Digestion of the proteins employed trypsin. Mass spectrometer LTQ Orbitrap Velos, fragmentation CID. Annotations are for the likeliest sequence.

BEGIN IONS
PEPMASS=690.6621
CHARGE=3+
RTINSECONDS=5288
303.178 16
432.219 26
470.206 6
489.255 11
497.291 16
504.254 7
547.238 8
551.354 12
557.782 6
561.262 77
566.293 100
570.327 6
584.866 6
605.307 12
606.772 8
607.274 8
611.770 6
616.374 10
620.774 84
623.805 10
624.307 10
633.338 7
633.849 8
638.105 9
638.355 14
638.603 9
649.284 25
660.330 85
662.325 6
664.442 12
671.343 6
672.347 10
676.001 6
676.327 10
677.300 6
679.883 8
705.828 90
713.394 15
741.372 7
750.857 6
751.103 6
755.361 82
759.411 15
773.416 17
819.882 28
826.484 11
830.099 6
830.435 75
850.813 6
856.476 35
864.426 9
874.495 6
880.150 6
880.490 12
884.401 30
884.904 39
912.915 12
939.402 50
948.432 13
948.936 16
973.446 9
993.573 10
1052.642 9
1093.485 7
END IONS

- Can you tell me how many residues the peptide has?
  It has 19 residues.

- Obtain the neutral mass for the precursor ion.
  2068.964 Da; that is (m/z − 1.00728) times 3.

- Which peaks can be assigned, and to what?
  y3+ +GAR at 303.178 | y4+ +E at 432.219 | y5+ +E at 561.262 | y6+ +V at 660.330 | y7+ +L at 773.416 | y8+ +G at 830.435 | y9++ +F at 489.255 | y11++ +PG at 566.293 | y12++ +D at 623.805 | b6+ at 677.300 | b8+ +FD at 939.402 | b8++ at 470.206 | b10++ +PG at 547.238 | b11++ +F at 620.774 | b12++ +G at 649.284 | b13++ +L at 705.828 | b14++ +V at 755.361 | b15++ +E at 819.882 | b16++ +E at 884.401 | b17++ +G at 912.915 | b18++ +A at 948.432 | y11-NH3++ at 557.782 | b11-H2O++ at 611.770 | y12++ M+1 at 624.307 | b16++ M+1 at 884.904 | b18++ M+1 at 948.936

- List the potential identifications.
  THYAGFFDPGFGLVEEGAR
Conf.: confident

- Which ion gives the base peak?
  m/z 566.293 is identified as y11++, representing the last 11 residues (PGFGLVEEGAR), charge 2+.

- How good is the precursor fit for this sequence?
  The calculated m/z equals 690.6620; accordingly, the error equals +0.1 ppm.

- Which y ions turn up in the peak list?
  y3, y4, y5, y6, y7, y8, y9, y11 and y12.

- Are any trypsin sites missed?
  It has none.